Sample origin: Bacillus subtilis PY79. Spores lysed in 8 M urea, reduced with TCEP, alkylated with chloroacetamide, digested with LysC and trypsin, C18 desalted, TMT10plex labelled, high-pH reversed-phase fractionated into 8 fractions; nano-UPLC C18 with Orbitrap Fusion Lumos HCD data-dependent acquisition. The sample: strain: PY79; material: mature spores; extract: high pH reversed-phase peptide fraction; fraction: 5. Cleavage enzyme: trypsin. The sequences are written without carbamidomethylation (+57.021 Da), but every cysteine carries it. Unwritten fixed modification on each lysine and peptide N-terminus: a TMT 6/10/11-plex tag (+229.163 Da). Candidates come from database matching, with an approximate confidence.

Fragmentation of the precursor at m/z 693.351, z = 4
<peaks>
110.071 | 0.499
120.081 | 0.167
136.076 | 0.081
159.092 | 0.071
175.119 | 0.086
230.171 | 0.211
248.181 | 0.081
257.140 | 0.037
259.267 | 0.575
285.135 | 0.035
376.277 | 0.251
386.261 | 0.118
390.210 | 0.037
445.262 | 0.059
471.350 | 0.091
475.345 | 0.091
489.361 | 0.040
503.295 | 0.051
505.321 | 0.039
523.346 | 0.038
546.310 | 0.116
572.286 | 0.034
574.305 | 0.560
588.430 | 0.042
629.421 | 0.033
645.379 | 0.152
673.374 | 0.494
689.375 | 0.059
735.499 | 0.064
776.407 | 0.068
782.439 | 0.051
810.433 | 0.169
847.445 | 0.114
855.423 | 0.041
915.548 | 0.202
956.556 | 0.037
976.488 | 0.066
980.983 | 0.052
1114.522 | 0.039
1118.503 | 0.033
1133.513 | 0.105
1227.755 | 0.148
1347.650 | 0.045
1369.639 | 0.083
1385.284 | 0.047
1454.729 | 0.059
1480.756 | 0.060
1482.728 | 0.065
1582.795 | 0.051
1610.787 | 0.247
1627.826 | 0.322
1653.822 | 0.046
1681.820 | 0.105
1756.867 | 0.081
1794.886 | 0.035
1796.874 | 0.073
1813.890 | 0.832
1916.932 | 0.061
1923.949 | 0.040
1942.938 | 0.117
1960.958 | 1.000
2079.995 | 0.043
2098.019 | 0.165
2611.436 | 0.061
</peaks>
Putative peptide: no peptide assigned
Precursor neutral mass: 2769.375 Da